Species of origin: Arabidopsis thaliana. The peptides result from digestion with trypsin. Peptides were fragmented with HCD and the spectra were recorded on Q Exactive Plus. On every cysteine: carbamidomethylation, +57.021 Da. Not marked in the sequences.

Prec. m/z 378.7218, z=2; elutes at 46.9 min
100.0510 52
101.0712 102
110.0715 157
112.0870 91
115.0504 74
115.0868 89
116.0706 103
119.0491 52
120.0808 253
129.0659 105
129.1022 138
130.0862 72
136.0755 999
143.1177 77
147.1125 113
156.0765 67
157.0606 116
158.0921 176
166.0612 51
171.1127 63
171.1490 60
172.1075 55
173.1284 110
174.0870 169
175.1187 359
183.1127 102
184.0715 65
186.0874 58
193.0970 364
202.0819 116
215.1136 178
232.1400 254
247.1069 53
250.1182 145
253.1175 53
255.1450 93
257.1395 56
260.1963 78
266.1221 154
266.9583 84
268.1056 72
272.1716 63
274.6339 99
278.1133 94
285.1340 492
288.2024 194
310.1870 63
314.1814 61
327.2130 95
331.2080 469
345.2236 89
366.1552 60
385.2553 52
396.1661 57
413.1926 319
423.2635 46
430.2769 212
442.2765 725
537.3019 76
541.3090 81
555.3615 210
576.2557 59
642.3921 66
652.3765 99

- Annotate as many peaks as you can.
  116.0706,y1
272.1716,y2
385.2553,y3
442.2765,y4
555.3615,y5
642.3921,y6
202.0819,b2
255.1450,y2-NH3
184.0715,b2-H2O
174.0870,a2
112.0870,Imm-R-NH3

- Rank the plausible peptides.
  NSIGIRP (prob. 99%)